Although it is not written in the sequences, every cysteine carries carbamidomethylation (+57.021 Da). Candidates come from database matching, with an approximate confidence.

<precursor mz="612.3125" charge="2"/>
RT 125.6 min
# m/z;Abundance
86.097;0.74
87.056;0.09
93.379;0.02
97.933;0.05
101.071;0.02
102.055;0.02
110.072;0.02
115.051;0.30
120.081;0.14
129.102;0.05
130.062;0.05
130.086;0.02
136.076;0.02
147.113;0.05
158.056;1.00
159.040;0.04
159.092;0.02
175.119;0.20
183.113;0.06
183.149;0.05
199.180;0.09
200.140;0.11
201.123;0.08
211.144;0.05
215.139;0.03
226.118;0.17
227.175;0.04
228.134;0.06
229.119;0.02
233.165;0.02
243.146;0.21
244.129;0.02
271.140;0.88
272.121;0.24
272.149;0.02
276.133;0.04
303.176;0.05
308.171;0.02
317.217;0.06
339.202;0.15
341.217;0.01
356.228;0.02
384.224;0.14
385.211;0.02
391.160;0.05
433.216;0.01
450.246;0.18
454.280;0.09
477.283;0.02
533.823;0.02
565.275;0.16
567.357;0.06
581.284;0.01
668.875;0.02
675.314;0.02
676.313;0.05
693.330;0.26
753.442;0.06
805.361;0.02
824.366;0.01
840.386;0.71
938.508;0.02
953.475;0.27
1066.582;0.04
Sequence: [Carbamyl]-NLLFQDFQR
Estimated confidence: 90%
Mods: carbamylation on the N-terminus
Elemental formula: C55H82N16O16
Error: +0.8 ppm
Explained intensity: 72%
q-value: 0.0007
Species: Nematostella vectensis
Observed mass: 1222.610 Da
Assigned peaks: 86.097 = imm(L/I); 87.056 = imm(N); 101.071 = imm(Q); 120.081 = imm(F); 130.062 = a1+; 158.056 = b1+; 175.119 = y1+; 199.180 = int. LL-CO; 227.175 = int. LL; 243.146 = a2+; 271.140 = b2+; 276.133 = int. FQ; 303.176 = y2+; 356.228 = a3+; 384.224 = b3+; 391.160 = int. FQD; 433.216 = y3-NH3+; 450.246 = y3+; 565.275 = y4+; 675.314 = y5-H2O+; 676.313 = y5-NH3+; 693.330 = y5+; 840.386 = y6+; 953.475 = y7+; 1066.582 = y8+

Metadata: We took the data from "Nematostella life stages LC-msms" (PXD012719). The sample analysed here came from Nematostella vectensis. Proteins were subjected to digestion with trypsin. The mass spectrometer used was Q Exactive, with HCD as the fragmentation method.